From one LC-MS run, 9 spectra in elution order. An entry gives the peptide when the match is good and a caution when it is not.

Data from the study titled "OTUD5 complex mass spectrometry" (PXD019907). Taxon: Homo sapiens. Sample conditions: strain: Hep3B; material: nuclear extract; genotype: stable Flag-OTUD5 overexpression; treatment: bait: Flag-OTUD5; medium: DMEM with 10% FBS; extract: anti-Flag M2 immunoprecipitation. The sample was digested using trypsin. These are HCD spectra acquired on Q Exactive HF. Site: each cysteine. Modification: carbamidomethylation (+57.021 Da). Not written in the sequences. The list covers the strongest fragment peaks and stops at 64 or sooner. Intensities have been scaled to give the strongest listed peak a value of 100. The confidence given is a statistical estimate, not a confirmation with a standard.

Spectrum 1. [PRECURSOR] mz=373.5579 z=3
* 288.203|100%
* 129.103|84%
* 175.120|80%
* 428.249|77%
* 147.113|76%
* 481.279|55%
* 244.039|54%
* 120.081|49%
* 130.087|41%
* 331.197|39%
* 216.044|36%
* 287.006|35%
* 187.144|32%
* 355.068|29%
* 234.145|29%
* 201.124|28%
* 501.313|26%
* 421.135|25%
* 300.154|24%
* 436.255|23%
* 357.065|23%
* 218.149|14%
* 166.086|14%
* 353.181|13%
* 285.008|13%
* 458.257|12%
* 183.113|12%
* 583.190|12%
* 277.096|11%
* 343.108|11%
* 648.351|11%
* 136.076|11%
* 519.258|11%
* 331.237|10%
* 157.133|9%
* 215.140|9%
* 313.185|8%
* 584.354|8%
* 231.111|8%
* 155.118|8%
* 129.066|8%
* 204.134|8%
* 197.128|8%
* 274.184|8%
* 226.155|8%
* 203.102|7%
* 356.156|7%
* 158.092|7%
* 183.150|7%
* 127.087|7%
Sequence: KPPTGPLPPSK
ID confidence: 99%
Modifications: none
Theoretical neutral mass: 1117.6495 Da
Precursor mass error: +2.1 ppm
Share of listed intensity explained: 35%
Cleavages seen: 6 of 10
From protein: Protein PRRC2A (PRRC2A, P48634)
Residues: 1196-1206
Species: Homo sapiens
Peak labels: 129.103 y1-H2O; 130.087 y1-NH3; 147.113 y1; 226.155 b2; 234.145 y2; 313.185 y3-H2O; 331.197 y3; 353.181 int(PPTG); 428.249 y4; 481.279 b5

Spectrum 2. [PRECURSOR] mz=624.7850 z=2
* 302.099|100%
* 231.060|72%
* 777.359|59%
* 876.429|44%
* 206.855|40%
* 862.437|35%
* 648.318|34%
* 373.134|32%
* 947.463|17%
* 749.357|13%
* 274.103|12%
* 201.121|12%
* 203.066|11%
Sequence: DDAAVETAEEAK
ID confidence: 90%
Modifications: none
Theoretical neutral mass: 1247.5517 Da
Precursor mass error: +3.0 ppm
Share of listed intensity explained: 82%
Cleavages seen: 5 of 11
From protein: Biogenesis of lysosome-related organelles complex 1 subunit 2 (BLOC1S2, Q6QNY1)
Residues: 19-30
Species: Homo sapiens
Peak labels: 201.121 y2-NH3; 203.066 a2; 231.060 b2; 274.103 a3; 302.099 b3; 373.134 b4; 648.318 y6; 777.359 y7; 876.429 y8; 947.463 y9

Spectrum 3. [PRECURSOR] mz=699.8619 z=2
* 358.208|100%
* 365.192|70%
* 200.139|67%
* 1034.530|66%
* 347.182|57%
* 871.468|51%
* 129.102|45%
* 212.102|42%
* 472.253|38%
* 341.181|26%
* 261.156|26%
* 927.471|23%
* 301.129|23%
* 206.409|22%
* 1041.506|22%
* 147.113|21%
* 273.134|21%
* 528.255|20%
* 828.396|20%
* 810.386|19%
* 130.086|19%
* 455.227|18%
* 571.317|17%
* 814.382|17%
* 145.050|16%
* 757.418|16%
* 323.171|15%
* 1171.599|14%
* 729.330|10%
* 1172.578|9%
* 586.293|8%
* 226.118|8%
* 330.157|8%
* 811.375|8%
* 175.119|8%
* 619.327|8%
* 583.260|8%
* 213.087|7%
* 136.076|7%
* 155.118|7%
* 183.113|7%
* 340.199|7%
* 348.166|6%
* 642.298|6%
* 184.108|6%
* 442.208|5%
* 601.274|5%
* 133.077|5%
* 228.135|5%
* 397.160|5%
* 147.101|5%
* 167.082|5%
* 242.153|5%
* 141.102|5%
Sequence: NIHYNSVVNPNK
ID confidence: 99%
Modifications: none
Theoretical neutral mass: 1397.7052 Da
Precursor mass error: +2.9 ppm
Share of listed intensity explained: 83%
Cleavages seen: 10 of 11
From protein: OTU domain-containing protein 5 (OTUD5, Q96G74)
Residues: 332-343
Species: Homo sapiens
Peak labels: 129.102 y1-H2O; 130.086 y1-NH3; 136.076 Y immonium; 147.113 y1; 184.108 int(NP-CO); 200.139 a2; 212.102 int(NP); 228.135 b2; 261.156 y2; 273.134 int(HY-CO); 301.129 int(HY); 340.199 y3-H2O; 341.181 y3-NH3; 347.182 b3-H2O; 348.166 b3-NH3; 358.208 y3; 365.192 b3; 455.227 y4-NH3; 472.253 y4; 528.255 b4; 571.317 y5; 586.293 y10 2+; 642.298 b5; 729.330 b6; 757.418 y7; 810.386 b7-H2O; 811.375 b7-NH3; 828.396 b7; 871.468 y8; 927.471 b8; 1034.530 y9; 1041.506 b9; 1171.599 y10

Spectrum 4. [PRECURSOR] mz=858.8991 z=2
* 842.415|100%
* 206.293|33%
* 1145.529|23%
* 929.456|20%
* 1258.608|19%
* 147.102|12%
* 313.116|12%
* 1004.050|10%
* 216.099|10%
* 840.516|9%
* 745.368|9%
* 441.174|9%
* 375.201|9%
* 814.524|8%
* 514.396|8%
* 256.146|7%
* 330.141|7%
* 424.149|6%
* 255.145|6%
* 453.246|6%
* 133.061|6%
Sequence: ENSQLDTSPPCLGGNK
ID confidence: 90%
Modifications: only the fixed ones
Theoretical neutral mass: 1715.7785 Da
Precursor mass error: +3.0 ppm
Share of listed intensity explained: 66%
Cleavages seen: 6 of 15
From protein: BolA-like protein 1 (BOLA1, Q9Y3E2)
Residues: 116-131
Species: Homo sapiens
Peak labels: 216.099 a2; 313.116 b3-H2O; 330.141 int(NSQ); 375.201 y4; 441.174 b4-H2O; 745.368 y7; 842.415 y8; 929.456 y9; 1145.529 y11; 1258.608 y12

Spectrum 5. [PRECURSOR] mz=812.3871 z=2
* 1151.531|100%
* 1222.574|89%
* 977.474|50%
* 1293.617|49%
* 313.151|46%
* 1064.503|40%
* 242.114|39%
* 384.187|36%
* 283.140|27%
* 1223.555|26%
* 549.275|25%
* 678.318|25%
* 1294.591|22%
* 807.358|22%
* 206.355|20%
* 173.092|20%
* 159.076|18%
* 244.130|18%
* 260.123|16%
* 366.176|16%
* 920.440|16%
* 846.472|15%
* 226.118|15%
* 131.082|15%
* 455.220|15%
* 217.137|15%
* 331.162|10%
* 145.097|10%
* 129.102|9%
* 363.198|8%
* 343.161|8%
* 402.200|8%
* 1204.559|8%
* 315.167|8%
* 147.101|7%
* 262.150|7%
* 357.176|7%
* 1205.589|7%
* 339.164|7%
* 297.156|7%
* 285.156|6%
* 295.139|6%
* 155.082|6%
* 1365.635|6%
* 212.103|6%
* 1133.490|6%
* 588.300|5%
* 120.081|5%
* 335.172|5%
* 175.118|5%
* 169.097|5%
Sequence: unknown

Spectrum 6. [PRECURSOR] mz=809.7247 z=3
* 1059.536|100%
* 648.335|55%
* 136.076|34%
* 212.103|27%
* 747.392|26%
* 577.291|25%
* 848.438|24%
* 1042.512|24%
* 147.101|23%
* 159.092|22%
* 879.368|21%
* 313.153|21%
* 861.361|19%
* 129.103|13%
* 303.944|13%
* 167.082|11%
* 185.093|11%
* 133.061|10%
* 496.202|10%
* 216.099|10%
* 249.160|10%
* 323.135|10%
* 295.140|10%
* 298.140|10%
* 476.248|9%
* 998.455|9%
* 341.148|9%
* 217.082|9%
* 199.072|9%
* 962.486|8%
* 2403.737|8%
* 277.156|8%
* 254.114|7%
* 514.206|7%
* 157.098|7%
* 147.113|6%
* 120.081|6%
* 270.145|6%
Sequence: ESVTDYTTPSSSLPNTVATNNTK
ID confidence: 90%
Modifications: none
Theoretical neutral mass: 2426.1449 Da
Precursor mass error: +3.0 ppm
Share of listed intensity explained: 69%
Cleavages seen: 9 of 22
From protein: Protein PRRC2C (PRRC2C, Q9Y520)
Residues: 2185-2207
Species: Homo sapiens
Peak labels: 129.103 y1-H2O; 136.076 Y immonium; 147.113 y1; 157.098 int(PS-CO); 167.082 int(PS-H2O); 185.093 int(PS); 199.072 b2-H2O; 212.103 int(PN); 216.099 int(NT); 217.082 b2; 298.140 b3-H2O; 476.248 y4; 514.206 b5-H2O; 577.291 y5; 648.335 y6; 747.392 y7; 848.438 y8; 879.368 b8-H2O; 962.486 y9; 1042.512 y10-NH3; 1059.536 y10

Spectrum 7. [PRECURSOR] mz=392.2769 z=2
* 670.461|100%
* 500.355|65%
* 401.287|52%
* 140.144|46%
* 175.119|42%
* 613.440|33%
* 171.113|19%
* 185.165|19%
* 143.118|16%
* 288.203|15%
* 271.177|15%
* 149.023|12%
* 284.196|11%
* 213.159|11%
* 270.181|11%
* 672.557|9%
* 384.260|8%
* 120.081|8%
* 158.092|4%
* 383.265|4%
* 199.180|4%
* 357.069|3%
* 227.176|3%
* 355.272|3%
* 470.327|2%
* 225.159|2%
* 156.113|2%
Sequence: VALVLLR
ID confidence: 99%
Modifications: none
Theoretical neutral mass: 782.5378 Da
Precursor mass error: +1.8 ppm
Share of listed intensity explained: 62%
Cleavages seen: 5 of 6
From protein: TBC1 domain family member 10B (TBC1D10B, Q4KMP7)
Residues: 555-561
Species: Homo sapiens
Peak labels: 143.118 a2; 158.092 y1-NH3; 171.113 b2; 175.119 y1; 185.165 int(LV-CO); 199.180 int(LL-CO); 213.159 int(LV); 227.176 int(LL); 271.177 y2-NH3; 284.196 b3; 288.203 y2; 355.272 a4; 383.265 b4; 384.260 y3-NH3; 401.287 y3; 500.355 y4; 613.440 y5

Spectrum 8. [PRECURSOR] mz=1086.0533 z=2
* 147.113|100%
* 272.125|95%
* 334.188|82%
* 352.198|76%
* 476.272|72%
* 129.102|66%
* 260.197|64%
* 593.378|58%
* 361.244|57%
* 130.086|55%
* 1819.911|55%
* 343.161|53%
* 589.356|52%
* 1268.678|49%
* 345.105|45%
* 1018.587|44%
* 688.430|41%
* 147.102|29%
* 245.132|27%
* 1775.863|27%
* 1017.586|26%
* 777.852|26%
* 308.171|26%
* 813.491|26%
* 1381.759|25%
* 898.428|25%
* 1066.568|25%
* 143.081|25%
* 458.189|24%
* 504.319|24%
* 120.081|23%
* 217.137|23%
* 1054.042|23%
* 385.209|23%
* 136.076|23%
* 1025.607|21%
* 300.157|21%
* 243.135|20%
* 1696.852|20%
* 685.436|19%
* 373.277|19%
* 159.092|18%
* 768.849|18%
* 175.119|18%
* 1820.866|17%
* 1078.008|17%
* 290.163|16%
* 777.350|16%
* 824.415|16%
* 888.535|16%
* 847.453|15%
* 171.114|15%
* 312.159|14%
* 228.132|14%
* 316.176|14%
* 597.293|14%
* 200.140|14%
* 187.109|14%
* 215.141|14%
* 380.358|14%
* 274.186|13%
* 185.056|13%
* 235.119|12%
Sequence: AAELEM(ox)ELNEHSLVIDTLK
ID confidence: 99%
Modifications: oxidation on M6
Theoretical neutral mass: 2170.0828 Da
Precursor mass error: +4.3 ppm
Share of listed intensity explained: 39%
Cleavages seen: 13 of 18
From protein: Prefoldin subunit 2 (PFDN2, Q9UHV9)
Residues: 44-62
Species: Homo sapiens
Peak labels: 129.102 y1-H2O; 130.086 y1-NH3; 143.081 b2; 147.113 y1; 260.197 y2; 272.125 b3; 361.244 y3; 385.209 b4; 476.272 y4; 589.356 y5; 597.293 b6-CH4SO; 688.430 y6; 888.535 y8; 1025.607 y9; 1268.678 y11; 1381.759 y12

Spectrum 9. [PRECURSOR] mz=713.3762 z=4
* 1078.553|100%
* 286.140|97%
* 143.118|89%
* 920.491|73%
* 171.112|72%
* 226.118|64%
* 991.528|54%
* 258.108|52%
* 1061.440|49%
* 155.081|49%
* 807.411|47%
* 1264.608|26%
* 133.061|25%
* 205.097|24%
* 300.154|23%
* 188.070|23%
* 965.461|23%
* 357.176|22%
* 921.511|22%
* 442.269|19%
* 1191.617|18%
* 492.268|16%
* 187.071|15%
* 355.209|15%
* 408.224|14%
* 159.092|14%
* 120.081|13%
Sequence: no confident match